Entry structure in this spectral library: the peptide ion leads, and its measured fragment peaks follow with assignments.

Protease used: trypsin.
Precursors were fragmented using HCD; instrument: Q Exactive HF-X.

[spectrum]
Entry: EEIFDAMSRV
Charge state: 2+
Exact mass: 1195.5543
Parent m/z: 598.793
|ProductMz|intensity|Ion|
|---|---|---|
|102.057|4|a1|
|110.073|2||
|115.088|4||
|120.082|17|Imm-F|
|129.104|7||
|136.077|16||
|143.083|5||
|147.115|4||
|157.099|5||
|157.136|5||
|166.088|3||
|171.115|3||
|185.094|6||
|185.130|5||
|187.146|2||
|189.089|3||
|199.075|2||
|199.110|2||
|199.183|18||
|207.115|5||
|209.105|2||
|211.146|3||
|213.089|3||
|215.142|2||
|216.101|5||
|226.085|5||
|227.178|5||
|228.137|3||
|231.100|9|a2|
|233.168|4||
|235.111|3||
|241.085|7|b2-H2O|
|244.096|6||
|244.132|3||
|252.138|2||
|256.168|8||
|259.096|20|b2|
|263.110|3||
|263.142|100||
|270.148|2||
|292.134|3||
|322.191|2||
|326.177|5||
|327.207|6||
|341.184|2||
|350.175|14||
|354.170|5|b3-H2O|
|361.228|4|y3|
|372.181|3|b3|
|376.190|3|internal IFD|
|390.202|3||
|412.225|2||
|440.294|3||
|470.266|3||
|478.249|5||
|492.266|8|y4|
|496.263|4||
|518.299|4||
|549.356|4||
|563.305|21|y5|
|577.354|12||
|580.333|4||
|580.828|5||
|620.397|3||
|633.332|2||
|648.392|14||
|653.347|2||
|661.865|3||
|662.362|10||
|678.332|25|y6|
|680.367|2||
|697.371|4||
|697.880|11||
|726.336|2||
|731.429|7||
|739.404|3||
|746.414|3||
|749.439|11||
|754.423|5||
|775.455|2||
|789.941|4||
|790.445|7||
|825.401|26|y7|
|825.964|4||
|830.499|11||
|848.508|6||
|861.483|3||
|873.523|3||
|874.516|3||
|875.508|3||
|882.495|2||
|912.004|3||
|917.531|21||
|935.541|14||
|938.486|8|y8|
|960.540|4||
|961.028|3||
|990.540|3||
|1159.654|3||
|1160.638|4||
Certainty: 99%